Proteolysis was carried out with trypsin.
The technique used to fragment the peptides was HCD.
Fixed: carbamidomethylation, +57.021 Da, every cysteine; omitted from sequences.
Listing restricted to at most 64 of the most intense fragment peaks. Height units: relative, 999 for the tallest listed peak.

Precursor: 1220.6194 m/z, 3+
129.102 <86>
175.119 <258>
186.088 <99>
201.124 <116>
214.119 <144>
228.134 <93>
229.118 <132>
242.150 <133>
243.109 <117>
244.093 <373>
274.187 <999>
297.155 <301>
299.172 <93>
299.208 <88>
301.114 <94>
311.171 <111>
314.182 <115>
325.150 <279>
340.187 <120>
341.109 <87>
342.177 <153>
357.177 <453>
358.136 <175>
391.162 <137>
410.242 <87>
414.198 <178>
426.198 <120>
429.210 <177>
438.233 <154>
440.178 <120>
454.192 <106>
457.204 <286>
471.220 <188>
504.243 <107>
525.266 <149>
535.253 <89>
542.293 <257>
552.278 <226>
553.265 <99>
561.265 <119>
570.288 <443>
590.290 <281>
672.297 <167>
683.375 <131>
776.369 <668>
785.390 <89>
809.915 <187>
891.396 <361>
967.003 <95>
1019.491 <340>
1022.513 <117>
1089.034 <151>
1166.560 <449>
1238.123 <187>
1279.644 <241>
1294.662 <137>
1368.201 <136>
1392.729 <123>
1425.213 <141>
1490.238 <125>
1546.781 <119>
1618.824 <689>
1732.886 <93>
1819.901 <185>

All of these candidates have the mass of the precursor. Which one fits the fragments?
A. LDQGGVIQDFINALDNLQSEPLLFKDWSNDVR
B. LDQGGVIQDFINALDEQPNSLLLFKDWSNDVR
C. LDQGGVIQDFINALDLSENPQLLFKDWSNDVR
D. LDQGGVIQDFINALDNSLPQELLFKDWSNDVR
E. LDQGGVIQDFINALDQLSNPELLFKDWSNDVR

E fits best.

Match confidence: confident
Marked peaks: 175.119 y1, 186.088 int(QG), 201.124 a2, 214.119 int(GGV), 228.134 int(IN), 229.118 b2, 242.150 int(IQ), 243.109 int(QGG), 244.093 int(DQ), 274.187 y2, 299.172 int(INA), 301.114 int(DQG), 340.187 int(PEL), 342.177 int(QGGV), 357.177 b3, 358.136 int(DQGG), 391.162 int(QDF), 414.198 b4, 454.192 b5-17, 471.220 b5, 504.243 int(IQDF), 542.293 a6, 552.278 b6-18, 553.265 b6-17, 570.288 b6, 590.290 y5, 683.375 b7, 776.369 y6, 809.915 y13^2, 891.396 y7, 967.003 y16^2, 1019.491 y8, 1022.513 y17-17^2, 1166.560 y9, 1279.644 y10, 1392.729 y11, 1425.213 y24^2, 1618.824 y13, 1819.901 y15